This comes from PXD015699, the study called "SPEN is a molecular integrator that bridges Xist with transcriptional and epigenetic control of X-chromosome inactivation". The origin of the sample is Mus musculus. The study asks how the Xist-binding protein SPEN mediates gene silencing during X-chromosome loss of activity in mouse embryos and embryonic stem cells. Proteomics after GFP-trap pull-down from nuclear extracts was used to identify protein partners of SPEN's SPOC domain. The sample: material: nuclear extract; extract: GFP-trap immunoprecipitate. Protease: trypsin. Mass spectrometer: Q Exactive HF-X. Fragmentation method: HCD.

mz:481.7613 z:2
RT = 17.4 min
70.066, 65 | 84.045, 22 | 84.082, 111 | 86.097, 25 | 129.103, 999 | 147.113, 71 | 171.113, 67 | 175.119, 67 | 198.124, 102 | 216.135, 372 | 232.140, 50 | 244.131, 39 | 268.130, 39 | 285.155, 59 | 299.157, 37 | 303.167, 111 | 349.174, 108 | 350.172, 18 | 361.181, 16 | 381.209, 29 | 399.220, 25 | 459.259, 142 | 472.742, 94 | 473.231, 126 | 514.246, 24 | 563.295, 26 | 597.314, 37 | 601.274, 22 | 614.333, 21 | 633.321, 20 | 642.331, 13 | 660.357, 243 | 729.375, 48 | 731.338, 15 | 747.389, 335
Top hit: SKSPTISDK (99%)
Chemical formula: C40H71N11O16
Mass error: +0.0 ppm
Matched intensity: 75%
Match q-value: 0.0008
Observed mass: 961.508 Da
Fragment ions: 129.10 [y1-H2O+], 216.14 [b2+], 747.39 [y7+], 660.36 [y6+], 303.17 [b3+], 84.08 [immonium K-NH3], 349.17 [y3+], 198.12 [b2-H2O+], 147.11 [y1+], 70.07 [immonium P], 285.16 [b3-H2O+], 729.38 [y7-H2O+], 244.13 [y2-H2O+], 86.10 [immonium L/I]